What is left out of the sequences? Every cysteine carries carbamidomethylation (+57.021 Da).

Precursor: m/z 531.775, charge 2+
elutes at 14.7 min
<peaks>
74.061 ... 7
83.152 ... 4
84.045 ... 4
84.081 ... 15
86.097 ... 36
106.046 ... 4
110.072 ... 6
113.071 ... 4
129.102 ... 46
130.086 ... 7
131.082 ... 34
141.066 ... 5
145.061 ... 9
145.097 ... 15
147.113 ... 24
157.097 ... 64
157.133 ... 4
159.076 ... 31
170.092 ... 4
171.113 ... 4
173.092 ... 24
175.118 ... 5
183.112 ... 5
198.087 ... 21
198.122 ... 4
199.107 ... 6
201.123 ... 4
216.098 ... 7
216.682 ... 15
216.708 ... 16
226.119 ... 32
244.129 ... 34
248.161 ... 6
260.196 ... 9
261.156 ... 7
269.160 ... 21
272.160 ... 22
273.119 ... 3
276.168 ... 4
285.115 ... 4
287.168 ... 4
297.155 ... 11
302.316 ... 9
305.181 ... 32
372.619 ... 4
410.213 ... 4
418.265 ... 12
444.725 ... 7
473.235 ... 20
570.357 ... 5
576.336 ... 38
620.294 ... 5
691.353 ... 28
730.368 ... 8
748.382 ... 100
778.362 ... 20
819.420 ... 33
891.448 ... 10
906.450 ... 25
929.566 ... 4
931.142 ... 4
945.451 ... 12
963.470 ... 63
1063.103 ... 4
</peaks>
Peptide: VGSAGDGTLGTK
Match probability: 0.99
Competing matches: none found
Mods: none
Share of listed intensity explained: 78%
Order not shown by the fragments: G7-T8
Explained peaks: 74.06 -> immonium T, 84.08 -> immonium K-NH3, 86.10 -> immonium L/I, 129.10 -> a2, 130.09 -> y1-NH3, 131.08 -> int. SA-CO, 141.07 -> int. SA-H2O, 145.06 -> int. GS, 147.11 -> y1, 157.10 -> b2, 159.08 -> int. SA, 171.11 -> int. LG, 198.09 -> int. GSA-H2O, 216.10 -> int. GSA, 226.12 -> b3-H2O, 244.13 -> b3, 248.16 -> y2, 272.16 -> int. GTL, 273.12 -> int. GSAG, 287.17 -> y3-H2O, 297.16 -> b4-H2O, 305.18 -> y3, 410.21 -> y9 2+, 418.27 -> y4, 444.73 -> y10-H2O 2+, 473.24 -> y11-H2O 2+, 576.34 -> y6, 691.35 -> y7, 730.37 -> y8-H2O, 748.38 -> y8, 819.42 -> y9, 906.45 -> y10, 945.45 -> y11-H2O, 963.47 -> y11

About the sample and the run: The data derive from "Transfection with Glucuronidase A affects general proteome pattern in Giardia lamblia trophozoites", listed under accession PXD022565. Taxonomy: Giardia duodenalis assemblage B. Sample details: strain: WBC6; material: trophozoites; genotype: wild type (untransfected); medium: modified TYI-S-33. Protein digestion was performed with trypsin. Setup: Q Exactive HF, HCD.